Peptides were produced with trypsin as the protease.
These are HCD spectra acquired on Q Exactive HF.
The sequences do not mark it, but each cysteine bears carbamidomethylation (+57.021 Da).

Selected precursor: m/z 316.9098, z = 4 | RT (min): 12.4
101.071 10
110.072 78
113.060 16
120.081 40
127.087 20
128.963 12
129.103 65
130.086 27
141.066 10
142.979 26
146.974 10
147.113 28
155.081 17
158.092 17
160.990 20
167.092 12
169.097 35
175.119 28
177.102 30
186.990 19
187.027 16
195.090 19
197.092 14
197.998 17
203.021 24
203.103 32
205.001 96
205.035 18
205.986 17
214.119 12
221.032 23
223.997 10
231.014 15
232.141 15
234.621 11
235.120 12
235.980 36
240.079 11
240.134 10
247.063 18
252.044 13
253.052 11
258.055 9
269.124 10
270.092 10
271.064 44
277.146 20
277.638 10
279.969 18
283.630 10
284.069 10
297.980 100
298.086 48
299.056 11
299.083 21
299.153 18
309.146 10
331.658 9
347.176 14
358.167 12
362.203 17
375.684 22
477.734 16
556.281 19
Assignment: VNPGFGHGHSQK
Confidence in the match: 99%
Modified residues: none | Chemical formula: C55H81N19O16 | Theoretical neutral mass: 1263.6109 Da | Error: -0.6 ppm | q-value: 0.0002 | Residues whose order the peaks leave open: V1-N2, G4-F5, S10-Q11
Annotation:
101.071,imm. Q
110.072,imm. H
120.081,imm. F
129.103,y1-H2O
130.086,y1-NH3
147.113,y1
167.092,y4+++
197.092,b2-NH3
214.119,b2
269.124,internal NPG
347.176,y6++
362.203,y3
375.684,y7++
477.734,y9++
556.281,y5